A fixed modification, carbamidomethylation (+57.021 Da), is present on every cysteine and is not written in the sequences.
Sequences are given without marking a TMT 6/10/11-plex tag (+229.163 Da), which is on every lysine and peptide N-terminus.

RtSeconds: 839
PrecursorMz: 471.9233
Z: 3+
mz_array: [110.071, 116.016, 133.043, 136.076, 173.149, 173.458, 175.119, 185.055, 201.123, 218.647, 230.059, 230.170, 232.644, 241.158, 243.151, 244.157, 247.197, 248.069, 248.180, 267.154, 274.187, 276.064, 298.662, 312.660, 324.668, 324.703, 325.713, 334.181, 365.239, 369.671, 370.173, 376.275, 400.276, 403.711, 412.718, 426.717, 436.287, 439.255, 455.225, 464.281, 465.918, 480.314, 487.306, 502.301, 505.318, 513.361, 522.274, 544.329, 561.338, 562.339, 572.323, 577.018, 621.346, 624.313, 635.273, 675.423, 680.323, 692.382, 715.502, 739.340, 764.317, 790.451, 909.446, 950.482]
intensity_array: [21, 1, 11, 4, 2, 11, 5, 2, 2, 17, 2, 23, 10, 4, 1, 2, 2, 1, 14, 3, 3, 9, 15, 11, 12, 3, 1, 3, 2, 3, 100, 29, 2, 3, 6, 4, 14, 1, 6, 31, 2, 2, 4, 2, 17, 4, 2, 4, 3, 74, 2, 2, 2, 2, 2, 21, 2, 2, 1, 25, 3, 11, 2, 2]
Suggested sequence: PHCDLGEK (prob. 0.99)
Mods: only the fixed ones
Calculated mass: 1412.7488 Da
Precursor error: -0.5 ppm
Share of listed intensity explained: 74%
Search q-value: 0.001
Source protein: Ciliary microtubule inner protein 2A (CIMIP2A, Q6J272)
Protein's organism: Homo sapiens
Observed mass: 1412.748 Da
Annotation: 370.173 (b_4 2+), 562.339 (y_3), 464.281 (b_2), 376.275 (y_1), 739.340 (b_4), 230.170 (whole tag), 675.423 (y_4), 110.071 (Imm-H), 505.318 (y_2), 436.287 (a_2), 312.660 (b_3 2+), 133.043 (Imm-C(cam)), 790.451 (y_5), 232.644 (b_2 2+), 276.064 (int. CD), 455.225 (b_6 2+), 544.329 (y_3-H2O), 426.717 (b_5 2+), 487.306 (y_2-H2O), 950.482 (y_6), 244.157 (y_2-H2O 2+), 624.313 (b_3), 465.918 (p-H2O 3+), 909.446 (b_6), 248.069 (int. CD-CO)

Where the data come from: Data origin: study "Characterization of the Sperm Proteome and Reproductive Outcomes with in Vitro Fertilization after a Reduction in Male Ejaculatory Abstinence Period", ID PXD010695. Taxon: Homo sapiens. Recorded for this sample: material: sperm from semen; clinical group: normal. Cleaved with trypsin. Instrument: Orbitrap Fusion (fragmentation by HCD).